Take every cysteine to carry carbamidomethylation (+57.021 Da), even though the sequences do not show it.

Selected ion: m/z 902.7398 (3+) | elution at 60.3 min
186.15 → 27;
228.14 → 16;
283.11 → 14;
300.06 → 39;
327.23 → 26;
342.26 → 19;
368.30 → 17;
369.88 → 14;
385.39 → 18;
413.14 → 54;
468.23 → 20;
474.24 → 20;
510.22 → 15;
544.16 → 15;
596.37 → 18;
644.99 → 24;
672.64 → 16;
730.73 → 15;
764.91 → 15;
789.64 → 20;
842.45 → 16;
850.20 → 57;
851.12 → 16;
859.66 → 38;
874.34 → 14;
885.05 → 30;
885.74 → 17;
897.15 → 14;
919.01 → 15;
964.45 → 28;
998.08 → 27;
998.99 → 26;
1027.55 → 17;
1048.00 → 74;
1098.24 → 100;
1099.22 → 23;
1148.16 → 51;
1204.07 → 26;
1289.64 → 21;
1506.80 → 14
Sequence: ANNLVTVCEEAGCPNIGECWEKR (confidence 90%)
Monoisotopic mass: 2705.1996 Da
Precursor error: -0.8 ppm
Explained intensity: 34%
Backbone bonds with an ion: 7 of 22
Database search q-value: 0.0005
Species: Methylorubrum extorquens
Neutral mass: 2705.198 Da
Order taken from the database: A1-N2, T6-V7, C8-C13, P14-I16, G17-R23
Fragment annotation: [(186.15, "b2"), (283.11, "b3-NH3"), (300.06, "b3"), (413.14, "b4"), (596.37, "y9^2+ or b6-NH3"), (644.99, "y10^2+"), (964.45, "y7"), (998.08, "y16^2+"), (1098.24, "y18^2+"), (1204.07, "y20^2+")]

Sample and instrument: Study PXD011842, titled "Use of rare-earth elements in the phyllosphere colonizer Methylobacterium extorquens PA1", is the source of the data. The material is from Methylorubrum extorquens PA1. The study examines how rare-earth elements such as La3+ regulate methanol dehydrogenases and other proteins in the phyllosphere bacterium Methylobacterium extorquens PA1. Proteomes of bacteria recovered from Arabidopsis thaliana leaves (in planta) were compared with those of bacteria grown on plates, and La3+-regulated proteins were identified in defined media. The sample: strain: PA1; material: bacterial cells. Proteins were subjected to digestion with trypsin. For these measurements the instrument was Orbitrap Fusion and fragmentation was done by HCD. Fragment m/z values are accurate only to about 0.5.